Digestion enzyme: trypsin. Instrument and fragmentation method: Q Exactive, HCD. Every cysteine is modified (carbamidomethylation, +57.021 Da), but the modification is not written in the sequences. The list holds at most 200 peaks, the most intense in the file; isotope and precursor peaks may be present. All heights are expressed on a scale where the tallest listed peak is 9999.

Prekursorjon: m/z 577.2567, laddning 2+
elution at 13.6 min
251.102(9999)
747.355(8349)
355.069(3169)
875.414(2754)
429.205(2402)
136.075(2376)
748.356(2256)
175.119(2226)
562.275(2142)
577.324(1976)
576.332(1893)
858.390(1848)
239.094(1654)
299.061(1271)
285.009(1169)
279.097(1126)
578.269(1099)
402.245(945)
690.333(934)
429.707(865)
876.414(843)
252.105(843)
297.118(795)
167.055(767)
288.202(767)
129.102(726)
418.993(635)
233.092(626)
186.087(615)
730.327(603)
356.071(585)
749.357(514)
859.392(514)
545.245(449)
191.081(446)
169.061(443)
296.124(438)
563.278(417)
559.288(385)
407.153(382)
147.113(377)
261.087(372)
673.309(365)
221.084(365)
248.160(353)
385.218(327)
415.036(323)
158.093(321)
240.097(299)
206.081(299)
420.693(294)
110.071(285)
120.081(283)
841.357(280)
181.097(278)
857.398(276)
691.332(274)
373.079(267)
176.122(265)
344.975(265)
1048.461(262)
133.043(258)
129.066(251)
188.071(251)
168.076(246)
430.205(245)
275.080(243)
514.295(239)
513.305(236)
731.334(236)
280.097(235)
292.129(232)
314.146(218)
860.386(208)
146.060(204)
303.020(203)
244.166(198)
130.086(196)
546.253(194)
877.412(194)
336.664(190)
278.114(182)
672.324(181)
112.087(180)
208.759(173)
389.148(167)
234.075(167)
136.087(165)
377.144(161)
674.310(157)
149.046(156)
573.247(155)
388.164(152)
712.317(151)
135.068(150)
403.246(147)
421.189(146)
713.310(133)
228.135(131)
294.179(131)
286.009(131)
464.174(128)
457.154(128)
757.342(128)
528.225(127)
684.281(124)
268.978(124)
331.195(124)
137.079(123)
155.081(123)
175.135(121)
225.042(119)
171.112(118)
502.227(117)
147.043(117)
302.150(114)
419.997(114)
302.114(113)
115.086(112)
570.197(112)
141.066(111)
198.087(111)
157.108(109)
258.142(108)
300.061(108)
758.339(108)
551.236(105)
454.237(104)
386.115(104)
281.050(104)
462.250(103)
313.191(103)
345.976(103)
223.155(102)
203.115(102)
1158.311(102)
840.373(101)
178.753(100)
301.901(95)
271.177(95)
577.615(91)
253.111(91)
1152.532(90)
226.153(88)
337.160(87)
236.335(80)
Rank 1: DYQGQCNLR (prob. 0.99)
Modifications: only the fixed ones; Calculated monoisotopic mass: 1152.4982 Da; Mass error: +0.6 ppm; Matched intensity: 57%; Bonds covered: 7 of 8; Observed mass: 1152.499 Da; Residues the ladder does not order: D1-Y2
Explained peaks: 112.087 imm(R-NH3), 133.043 imm(C(cam)), 136.075 imm(Y), 137.079 imm(Y) M+1, 157.108 y(1)-H2O, 158.093 y(1)-NH3, 175.119 y(1), 176.122 y(1) M+1, 186.087 internal-QG, 228.135 internal-NL, 251.102 a(2), 252.105 a(2) M+1, 253.111 a(2) M+2, 261.087 b(2)-H2O, 271.177 y(2)-NH3, 275.080 internal-CN, 279.097 b(2), 280.097 b(2) M+1, 288.202 y(2), 292.129 internal-YQ, 314.146 internal-QGQ, 337.160 y(5)-NH3++, 385.218 y(3)-NH3, 388.164 internal-CNL, 389.148 b(3)-H2O, 402.245 y(3), 403.246 y(3) M+1, 407.153 b(3), 464.174 b(4), 545.245 y(4)-NH3, 562.275 y(4), 563.278 y(4) M+1, 673.309 y(5)-NH3, 674.310 y(5)-NH3 M+1, 690.333 y(5), 691.332 y(5) M+1, 730.327 y(6)-NH3, 731.334 y(6)-NH3 M+1, 747.355 y(6), 748.356 y(6) M+1, 749.357 y(6) M+2, 858.390 y(7)-NH3, 859.392 y(7)-NH3 M+1, 875.414 y(7), 876.414 y(7) M+1, 877.412 y(7) M+2